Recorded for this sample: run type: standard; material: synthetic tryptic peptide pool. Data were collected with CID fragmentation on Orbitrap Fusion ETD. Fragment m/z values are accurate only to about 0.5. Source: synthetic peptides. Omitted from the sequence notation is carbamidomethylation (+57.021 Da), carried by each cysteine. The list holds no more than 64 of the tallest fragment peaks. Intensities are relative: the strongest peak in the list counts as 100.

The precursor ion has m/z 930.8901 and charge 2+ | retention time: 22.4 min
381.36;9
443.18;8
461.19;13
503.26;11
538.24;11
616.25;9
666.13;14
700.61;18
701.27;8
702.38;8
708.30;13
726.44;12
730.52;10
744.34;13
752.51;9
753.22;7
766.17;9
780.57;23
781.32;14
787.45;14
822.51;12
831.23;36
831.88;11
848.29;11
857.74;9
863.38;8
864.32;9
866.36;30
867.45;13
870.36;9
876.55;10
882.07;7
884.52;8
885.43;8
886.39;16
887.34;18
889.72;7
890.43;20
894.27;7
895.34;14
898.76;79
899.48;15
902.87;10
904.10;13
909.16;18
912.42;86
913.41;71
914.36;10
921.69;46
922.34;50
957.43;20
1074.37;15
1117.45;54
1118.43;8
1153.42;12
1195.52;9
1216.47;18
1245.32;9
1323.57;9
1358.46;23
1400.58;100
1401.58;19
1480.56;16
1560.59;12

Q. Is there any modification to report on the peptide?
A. No, none.

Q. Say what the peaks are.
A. {"381.36": "y3 +FSK", "870.36": "y7", "957.43": "y8 +S", "1117.45": "y9 +C", "1216.47": "y10 +V", "1400.58": "y12 +PS", "701.27": "y12²⁺", "1560.59": "y13 +C", "831.23": "y14²⁺ +T", "895.34": "y15²⁺ +Q", "461.19": "b4", "744.34": "b7 +PSV", "1480.56": "b13", "443.18": "b4-H2O", "886.39": "b8-H2O", "887.34": "b8-NH3", "922.34": "prec-H2O²⁺", "1118.43": "y9 13C", "1401.58": "y12 13C"}

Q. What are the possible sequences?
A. AQTCPSVCSCSNQFSK, very strong, 99%

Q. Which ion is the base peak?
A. What appears at m/z 1400.58 is y12, namely the last 12 residues (PSVCSCSNQFSK), charge 1+.

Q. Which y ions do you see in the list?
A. y3, y7, y8, y9, y10, y12, y13, y14 and y15.

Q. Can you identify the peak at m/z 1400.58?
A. m/z 1400.58 represents y12, namely the last 12 residues (PSVCSCSNQFSK), charge 1+.

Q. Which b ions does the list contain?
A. b4, b7 and b13.